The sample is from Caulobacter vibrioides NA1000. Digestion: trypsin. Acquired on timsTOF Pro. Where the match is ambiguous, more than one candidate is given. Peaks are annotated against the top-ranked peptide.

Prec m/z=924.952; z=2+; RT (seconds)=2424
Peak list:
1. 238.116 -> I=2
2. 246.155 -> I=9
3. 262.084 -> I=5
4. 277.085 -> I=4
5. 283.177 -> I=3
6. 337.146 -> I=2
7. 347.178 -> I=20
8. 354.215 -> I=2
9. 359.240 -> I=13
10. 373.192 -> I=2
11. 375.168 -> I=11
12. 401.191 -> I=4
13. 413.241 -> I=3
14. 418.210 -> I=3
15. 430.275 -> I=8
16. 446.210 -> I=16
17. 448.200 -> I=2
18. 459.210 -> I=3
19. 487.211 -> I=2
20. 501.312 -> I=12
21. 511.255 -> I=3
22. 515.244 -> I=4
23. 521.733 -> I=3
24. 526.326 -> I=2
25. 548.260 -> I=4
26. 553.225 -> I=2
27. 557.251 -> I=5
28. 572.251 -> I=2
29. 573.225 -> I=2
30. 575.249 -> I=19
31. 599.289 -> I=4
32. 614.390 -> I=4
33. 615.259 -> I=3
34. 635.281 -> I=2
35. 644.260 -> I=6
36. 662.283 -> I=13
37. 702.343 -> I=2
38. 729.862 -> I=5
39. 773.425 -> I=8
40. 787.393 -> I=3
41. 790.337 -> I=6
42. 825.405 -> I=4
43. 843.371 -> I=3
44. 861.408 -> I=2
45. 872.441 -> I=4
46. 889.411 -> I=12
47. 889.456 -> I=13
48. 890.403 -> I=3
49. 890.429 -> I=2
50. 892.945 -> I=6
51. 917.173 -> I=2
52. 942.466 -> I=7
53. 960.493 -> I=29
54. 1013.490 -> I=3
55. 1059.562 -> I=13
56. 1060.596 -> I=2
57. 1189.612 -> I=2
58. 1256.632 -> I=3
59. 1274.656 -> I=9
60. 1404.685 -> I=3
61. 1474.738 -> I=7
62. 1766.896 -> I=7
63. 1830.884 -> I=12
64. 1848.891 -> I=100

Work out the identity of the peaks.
{"y2": 246.155, "y3": 359.240, "y4": 430.275, "y5": 501.312, "y6": 614.390, "y8": 889.456, "y9": 960.493, "y10": 1059.562, "y12": 1274.656, "y13²⁺": 702.343, "y14": 1474.738, "b3": 262.084, "b4": 375.168, "b5": 446.210, "b6": 575.249, "b7": 662.283, "b8": 790.337, "b9": 889.411, "y8-NH3": 872.441, "y9-H2O": 942.466, "y12-H2O": 1256.632, "b7-H2O": 644.260, "b9-CH4SO": 825.405, "a5": 418.210, "a9": 861.408, "precursor": 1848.891}

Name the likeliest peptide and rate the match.
M[+15.9949]GGIAESQVADC[+57.0215]IAAIAR - 99%